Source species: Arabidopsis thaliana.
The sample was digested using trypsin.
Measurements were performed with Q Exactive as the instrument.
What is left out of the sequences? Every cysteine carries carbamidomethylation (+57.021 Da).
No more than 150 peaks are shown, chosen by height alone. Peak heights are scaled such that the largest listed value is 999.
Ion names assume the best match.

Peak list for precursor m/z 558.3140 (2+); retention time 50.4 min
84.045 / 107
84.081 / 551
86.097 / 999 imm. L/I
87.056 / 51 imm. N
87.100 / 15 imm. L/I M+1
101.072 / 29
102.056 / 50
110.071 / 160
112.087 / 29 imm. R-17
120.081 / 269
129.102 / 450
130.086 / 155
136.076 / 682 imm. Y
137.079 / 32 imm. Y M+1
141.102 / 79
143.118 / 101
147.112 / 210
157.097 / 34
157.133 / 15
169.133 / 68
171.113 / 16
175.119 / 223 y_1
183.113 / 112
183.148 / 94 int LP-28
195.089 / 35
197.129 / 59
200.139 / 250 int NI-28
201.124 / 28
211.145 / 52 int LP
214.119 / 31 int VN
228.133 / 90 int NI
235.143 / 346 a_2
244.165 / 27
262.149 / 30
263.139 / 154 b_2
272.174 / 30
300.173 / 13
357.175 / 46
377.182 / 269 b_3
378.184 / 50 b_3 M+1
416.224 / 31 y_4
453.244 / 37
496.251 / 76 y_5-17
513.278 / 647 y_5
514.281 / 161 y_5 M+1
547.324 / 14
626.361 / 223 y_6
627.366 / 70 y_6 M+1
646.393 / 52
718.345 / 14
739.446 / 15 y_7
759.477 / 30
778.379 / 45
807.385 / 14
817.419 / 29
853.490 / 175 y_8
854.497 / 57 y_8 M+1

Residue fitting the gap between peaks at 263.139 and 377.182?
The separation is 114.043, consistent with asparagine (N) at residue mass 114.043.

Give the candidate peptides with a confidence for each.
YVNILPPSGR [0.99]

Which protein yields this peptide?
Protein PIN-LIKES 6 (PILS6, Q9LZN2), residues 52 to 61; number of other genes with the same peptide: 2.

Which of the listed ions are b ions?
b2 and b3.

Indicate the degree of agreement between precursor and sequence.
Calculated m/z 558.3140 implies an error of 0.0 ppm.